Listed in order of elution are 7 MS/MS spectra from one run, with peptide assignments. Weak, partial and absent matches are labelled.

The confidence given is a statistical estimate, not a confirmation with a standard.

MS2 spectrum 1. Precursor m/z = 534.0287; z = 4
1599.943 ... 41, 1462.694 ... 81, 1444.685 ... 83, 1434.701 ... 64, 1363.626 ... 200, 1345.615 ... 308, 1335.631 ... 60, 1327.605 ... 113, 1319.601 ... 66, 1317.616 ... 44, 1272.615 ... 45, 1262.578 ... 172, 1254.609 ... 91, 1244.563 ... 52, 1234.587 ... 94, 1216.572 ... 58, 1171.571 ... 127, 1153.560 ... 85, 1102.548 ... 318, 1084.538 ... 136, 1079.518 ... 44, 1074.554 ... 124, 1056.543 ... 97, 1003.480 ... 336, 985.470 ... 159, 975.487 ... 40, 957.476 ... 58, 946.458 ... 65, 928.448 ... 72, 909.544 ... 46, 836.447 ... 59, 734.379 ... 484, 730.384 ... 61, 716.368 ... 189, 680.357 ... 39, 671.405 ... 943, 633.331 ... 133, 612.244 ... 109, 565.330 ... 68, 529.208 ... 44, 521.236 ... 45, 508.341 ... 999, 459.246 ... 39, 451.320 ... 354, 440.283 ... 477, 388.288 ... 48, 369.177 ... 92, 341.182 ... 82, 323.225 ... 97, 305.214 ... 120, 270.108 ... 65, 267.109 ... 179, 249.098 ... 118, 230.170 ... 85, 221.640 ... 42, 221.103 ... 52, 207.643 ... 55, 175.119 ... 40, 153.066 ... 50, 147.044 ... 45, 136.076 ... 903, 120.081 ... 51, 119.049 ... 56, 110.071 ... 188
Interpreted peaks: {"y1 +K(+304.21)": 451.320, "y2 +G": 508.341, "y3 +Y": 671.405, "b3 +(+304.21)-EHY": 734.379, "b5 +PN(+0.98)": 946.458, "b6 +G": 1003.480, "b7 +V": 1102.548, "b8 +C(+57.02)": 1262.578, "b9 +T": 1363.626, "b10 +V": 1462.694, "b3-H2O": 716.368, "b5-H2O": 928.448, "b6-H2O": 985.470, "b7-H2O": 1084.538, "b8-H2O": 1244.563, "b9-H2O": 1345.615, "b10-H2O": 1444.685, "a6": 975.487, "a7": 1074.554, "a8": 1234.587, "a9": 1335.631, "a10": 1434.701, "internal PN(+0.98)G": 270.108, "internal PN(+0.98)GV": 369.177, "internal PN(+0.98)GVC(+57.02)": 529.208, "imm H": 110.071, "imm Y": 136.076, "tag ion": 305.214}
Likeliest peptide: (+304.21)-EHYPN(+0.98)GVC(+57.02)TVYGK(+304.21) [0.95]
Molecular formula: C83[13C]14H147N19[15N]4O28S
Organism: Rattus norvegicus

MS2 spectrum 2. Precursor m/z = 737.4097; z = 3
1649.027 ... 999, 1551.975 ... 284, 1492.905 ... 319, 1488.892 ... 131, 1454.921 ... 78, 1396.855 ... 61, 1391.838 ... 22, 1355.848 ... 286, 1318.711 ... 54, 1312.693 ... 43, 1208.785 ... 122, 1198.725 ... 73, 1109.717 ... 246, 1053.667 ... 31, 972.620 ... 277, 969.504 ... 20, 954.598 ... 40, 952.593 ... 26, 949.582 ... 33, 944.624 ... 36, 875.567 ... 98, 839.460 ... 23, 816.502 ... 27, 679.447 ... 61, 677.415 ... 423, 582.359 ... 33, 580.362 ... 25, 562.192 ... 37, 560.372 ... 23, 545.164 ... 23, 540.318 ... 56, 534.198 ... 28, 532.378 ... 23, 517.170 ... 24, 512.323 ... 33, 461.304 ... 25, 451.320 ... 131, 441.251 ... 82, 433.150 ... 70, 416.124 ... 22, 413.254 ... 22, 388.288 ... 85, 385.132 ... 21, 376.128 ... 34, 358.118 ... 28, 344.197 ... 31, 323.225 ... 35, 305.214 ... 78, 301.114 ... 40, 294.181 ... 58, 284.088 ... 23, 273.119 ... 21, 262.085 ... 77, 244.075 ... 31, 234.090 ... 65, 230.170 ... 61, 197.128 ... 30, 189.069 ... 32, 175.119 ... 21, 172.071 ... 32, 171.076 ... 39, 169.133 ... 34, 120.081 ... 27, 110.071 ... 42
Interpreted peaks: {"y1 +K(+304.21)": 451.320, "y2 +E": 580.362, "y3 +P": 677.415, "y4 +K(+304.21)": 1109.717, "y5 +V": 1208.785, "y6 +F": 1355.848, "y7 +V": 1454.921, "y8 +P": 1551.975, "y9 +P": 1649.027, "b2 +C(+57.02)T": 262.085, "b3 +N": 376.128, "b4 +G": 433.150, "b5 +E": 562.192, "y9-NH3 2+": 816.502, "b2-H2O": 244.075, "b3-H2O": 358.118, "b4-NH3": 416.124, "b5-NH3": 545.164, "a2": 234.090, "a5": 534.198, "internal PV-CO": 169.133, "internal NG": 172.071, "internal PV": 197.128, "internal TNG": 273.119, "internal PPV": 294.181, "internal NGE": 301.114, "internal PVF": 344.197, "internal PPVF": 441.251, "internal VK(+304.21)": 532.378, "internal PPVFV": 540.318, "internal FVK(+304.21)": 679.447, "internal PVFVK(+304.21)": 875.567, "internal PPVFVK(+304.21)": 972.620, "imm F": 120.081, "tag ion": 305.214}
Likeliest peptide: C(+57.02)TNGEPPVFVK(+304.21)PEK(+304.21) [0.99]
Molecular formula: C87[13C]14H162N20[15N]4O28S
Organism: Rattus norvegicus

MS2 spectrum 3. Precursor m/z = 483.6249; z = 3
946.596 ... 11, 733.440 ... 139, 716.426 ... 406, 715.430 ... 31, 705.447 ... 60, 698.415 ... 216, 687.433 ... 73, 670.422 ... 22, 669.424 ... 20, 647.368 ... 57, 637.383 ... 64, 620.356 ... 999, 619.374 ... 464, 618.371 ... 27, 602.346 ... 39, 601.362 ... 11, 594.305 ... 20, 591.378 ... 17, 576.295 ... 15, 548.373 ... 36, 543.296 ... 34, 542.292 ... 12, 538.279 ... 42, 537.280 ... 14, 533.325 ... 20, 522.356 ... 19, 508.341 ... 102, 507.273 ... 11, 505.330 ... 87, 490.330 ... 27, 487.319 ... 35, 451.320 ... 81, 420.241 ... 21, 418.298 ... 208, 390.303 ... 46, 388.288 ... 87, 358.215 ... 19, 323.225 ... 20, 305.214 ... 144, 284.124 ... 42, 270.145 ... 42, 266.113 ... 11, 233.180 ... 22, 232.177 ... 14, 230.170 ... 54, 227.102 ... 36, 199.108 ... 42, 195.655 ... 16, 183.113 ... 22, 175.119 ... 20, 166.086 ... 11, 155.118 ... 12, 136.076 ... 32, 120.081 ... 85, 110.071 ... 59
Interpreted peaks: -
Likeliest peptide: no peptide assigned

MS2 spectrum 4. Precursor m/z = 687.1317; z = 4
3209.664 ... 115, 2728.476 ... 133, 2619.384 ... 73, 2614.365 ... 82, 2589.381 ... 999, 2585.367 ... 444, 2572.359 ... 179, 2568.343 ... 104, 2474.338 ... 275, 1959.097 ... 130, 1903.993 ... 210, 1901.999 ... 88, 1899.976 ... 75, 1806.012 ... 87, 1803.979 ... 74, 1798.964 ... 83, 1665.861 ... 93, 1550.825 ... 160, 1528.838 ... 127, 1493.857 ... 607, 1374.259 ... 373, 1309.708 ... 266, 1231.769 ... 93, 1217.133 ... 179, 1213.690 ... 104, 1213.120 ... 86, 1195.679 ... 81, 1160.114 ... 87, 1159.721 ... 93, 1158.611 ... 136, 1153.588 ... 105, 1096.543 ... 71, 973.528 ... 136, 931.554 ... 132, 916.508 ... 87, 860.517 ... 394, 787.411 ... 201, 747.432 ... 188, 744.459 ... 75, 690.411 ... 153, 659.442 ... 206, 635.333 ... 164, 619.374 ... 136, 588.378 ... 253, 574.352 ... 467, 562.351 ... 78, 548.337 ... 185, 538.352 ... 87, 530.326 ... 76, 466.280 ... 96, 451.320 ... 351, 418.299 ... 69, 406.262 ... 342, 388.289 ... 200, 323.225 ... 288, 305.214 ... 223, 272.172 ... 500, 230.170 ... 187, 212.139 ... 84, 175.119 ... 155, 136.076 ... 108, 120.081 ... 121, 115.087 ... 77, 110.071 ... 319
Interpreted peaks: {"y1 +R": 175.119, "y2 +P": 272.172, "y6": 787.411, "y9 +PPD": 1096.543, "y10 +K(+304.21)": 1528.838, "y11 +D(+21.98)": 1665.861, "b9": 1959.097, "b13": 2474.338, "tag ion": 305.214}
Likeliest peptide: (+304.21)-K(+304.21)LDDDK(+304.21)PPDIC(+57.02)LEPR + a sodium ion in place of a proton (+21.982 Da) (site open) [0.40]

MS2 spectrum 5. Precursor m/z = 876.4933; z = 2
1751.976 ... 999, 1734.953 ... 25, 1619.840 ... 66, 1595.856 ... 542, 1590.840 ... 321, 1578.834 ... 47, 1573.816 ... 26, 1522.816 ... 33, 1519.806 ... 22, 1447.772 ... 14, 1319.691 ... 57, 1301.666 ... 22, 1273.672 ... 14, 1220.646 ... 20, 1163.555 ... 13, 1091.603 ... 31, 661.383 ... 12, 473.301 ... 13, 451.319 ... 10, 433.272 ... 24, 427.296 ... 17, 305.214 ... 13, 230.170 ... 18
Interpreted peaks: {"y1 +K(+304.21)": 451.319, "y6": 1091.603, "y7 +E": 1220.646, "b1 +(+304.21)-Q": 433.272, "b3 +VE": 661.383, "b8": 1301.666, "a8": 1273.672, "prec": 1751.976, "tag ion": 305.214}
Likeliest peptide: (+304.21)-QVEYLVNEK(+304.21) with a sodium ion in place of a proton (+21.982 Da) (unlocalised) [0.40]

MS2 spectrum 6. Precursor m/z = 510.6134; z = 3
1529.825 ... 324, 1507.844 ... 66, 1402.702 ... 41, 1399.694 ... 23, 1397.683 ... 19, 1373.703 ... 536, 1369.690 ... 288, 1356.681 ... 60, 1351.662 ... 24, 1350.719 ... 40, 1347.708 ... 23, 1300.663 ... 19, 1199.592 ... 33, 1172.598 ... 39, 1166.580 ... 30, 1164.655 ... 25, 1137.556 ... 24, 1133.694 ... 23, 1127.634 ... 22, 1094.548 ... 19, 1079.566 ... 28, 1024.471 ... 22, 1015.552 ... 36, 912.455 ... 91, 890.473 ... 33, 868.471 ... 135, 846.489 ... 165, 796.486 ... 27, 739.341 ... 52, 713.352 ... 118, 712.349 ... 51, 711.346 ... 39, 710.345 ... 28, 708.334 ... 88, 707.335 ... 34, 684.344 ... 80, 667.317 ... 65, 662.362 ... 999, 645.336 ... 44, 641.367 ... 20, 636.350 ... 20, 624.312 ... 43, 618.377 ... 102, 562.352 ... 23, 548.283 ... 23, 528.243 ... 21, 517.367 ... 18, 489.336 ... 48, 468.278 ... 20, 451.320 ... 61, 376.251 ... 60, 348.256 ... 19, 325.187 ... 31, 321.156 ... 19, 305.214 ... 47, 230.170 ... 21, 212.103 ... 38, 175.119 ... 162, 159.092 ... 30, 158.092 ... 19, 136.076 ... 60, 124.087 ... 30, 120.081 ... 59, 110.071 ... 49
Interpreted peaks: {"y1 +R": 175.119, "y5": 662.362, "y7 +LD(+21.98)": 912.455, "b1 +(+304.21)-A": 376.251, "b2 +L": 489.336, "b3 +E": 618.377, "b5 +LD(+21.98)": 868.471, "b7 +PN": 1079.566, "y1-NH3": 158.092, "y2-NH3": 321.156, "y4-NH3": 548.283, "y5-NH3": 645.336, "y8-NH3": 1024.471, "y9-NH3": 1137.556, "a1": 348.256, "prec": 1529.825, "internal PNL": 325.187, "imm Y": 136.076, "tag ion": 305.214}
Likeliest peptide: (+304.21)-ALELDPNLYR plus a sodium ion in place of a proton (+21.982 Da), site not determined [0.90]

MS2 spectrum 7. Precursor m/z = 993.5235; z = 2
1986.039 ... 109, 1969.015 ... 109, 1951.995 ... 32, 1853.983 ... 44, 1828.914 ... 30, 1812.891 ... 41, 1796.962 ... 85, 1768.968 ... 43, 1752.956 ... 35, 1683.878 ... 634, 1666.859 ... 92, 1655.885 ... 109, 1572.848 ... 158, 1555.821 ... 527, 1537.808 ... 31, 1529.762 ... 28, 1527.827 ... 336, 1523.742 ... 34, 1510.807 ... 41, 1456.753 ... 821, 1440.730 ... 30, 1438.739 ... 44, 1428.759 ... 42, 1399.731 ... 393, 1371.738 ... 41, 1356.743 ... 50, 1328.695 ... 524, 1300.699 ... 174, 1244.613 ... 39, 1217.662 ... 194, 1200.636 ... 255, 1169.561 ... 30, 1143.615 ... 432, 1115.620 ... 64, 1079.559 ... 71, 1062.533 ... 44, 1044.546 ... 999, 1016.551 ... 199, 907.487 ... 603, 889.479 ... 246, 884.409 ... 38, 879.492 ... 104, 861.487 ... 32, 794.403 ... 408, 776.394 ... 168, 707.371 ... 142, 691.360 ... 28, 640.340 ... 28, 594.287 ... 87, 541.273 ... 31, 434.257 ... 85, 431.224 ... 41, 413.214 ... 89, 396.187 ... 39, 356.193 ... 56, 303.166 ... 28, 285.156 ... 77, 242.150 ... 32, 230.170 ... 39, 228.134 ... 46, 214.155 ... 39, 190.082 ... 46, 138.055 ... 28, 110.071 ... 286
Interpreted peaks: {"y2 +GN": 190.082, "y3 +I": 303.166, "y4 +Q": 431.224, "y11": 1079.559, "y13 2+ +SI": 640.340, "b1 +(+304.21)-E": 434.257, "b2 +C(+57.02)": 594.287, "b3 +I": 707.371, "b4 +S": 794.403, "b5 +I": 907.487, "b6 +H": 1044.546, "b7 +V": 1143.615, "b8 +G": 1200.636, "b9 +Q": 1328.695, "b10 +A": 1399.731, "b11 +G": 1456.753, "b12 +V": 1555.821, "b13 +Q": 1683.878, "b14 +I": 1796.962, "b15 +G": 1853.983, "y3-H2O": 285.156, "y4-H2O": 413.214, "y11-NH3": 1062.533, "b4-H2O": 776.394, "b5-H2O": 889.479, "b10-H2O 2+": 691.360, "b11-H2O": 1438.739, "b12-H2O": 1537.808, "b13-NH3": 1666.859, "a5": 879.492, "a6": 1016.551, "a7": 1115.620, "a9": 1300.699, "a10": 1371.738, "a11": 1428.759, "a12": 1527.827, "a13": 1655.885, "a14": 1768.968, "prec": 1986.039, "internal QI-CO": 214.155, "internal VQ": 228.134, "internal QI": 242.150, "internal VGQA": 356.193, "imm H": 110.071}
Likeliest peptide: (+304.21)-EC(+57.02)ISIHVGQAGVQIGN [0.99]
Molecular formula: C78[13C]7H141N23[15N]2O27S
Termini: one end was not made by the enzyme

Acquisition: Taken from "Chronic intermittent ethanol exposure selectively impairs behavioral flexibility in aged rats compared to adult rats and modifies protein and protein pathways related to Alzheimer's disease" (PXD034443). The sample under study is from Rattus norvegicus. Sample details: material: hippocampus; time: young adult (8 weeks old at start); tmt mix: ethanol gavage and water gavage rats; fraction: 24. The protease used was trypsin. Source instrument: Q Exactive HF.